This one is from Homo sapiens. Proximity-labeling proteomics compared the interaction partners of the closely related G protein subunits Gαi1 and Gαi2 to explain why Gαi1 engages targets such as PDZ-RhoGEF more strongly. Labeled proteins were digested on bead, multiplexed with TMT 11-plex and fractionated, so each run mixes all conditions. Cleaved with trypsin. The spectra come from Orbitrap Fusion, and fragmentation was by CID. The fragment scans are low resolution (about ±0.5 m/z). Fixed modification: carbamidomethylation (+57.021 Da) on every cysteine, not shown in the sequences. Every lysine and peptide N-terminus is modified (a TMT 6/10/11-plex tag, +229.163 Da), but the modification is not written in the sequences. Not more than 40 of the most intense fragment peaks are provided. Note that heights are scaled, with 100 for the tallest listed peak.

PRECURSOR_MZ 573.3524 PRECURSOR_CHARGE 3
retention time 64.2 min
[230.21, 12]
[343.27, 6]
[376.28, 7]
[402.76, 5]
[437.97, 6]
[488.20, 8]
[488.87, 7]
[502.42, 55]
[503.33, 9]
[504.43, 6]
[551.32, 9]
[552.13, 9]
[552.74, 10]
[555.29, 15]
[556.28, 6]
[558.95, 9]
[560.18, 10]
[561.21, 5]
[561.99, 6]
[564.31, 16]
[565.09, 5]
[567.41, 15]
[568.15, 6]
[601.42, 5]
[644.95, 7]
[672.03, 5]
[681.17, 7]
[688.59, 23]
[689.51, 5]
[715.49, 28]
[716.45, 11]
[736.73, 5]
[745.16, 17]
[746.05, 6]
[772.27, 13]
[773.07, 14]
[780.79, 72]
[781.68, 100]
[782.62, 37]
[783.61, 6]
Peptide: LSSKEPNQK [very strong]
Chemical formula: C67[13C]12H135N16[15N]3O22
Theoretical neutral mass: 1717.0343 Da
Error: +0.6 ppm
Explained intensity: 28%
Backbone bonds with an ion: 6 of 8
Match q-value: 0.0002
Organism: Homo sapiens
Measured neutral mass: 1717.035 Da
Order taken from the database: S3-K4, N7-Q8
Ion assignments: 502.42 b5 2+, 715.49 y4, 688.59 y8 2+, 567.41 parent-H2O 3+, 716.45 y4 isotope, 551.32 b6 2+, 376.28 y1, 644.95 y7 2+, 437.97 b4 2+, 343.27 b1, 672.03 b8 2+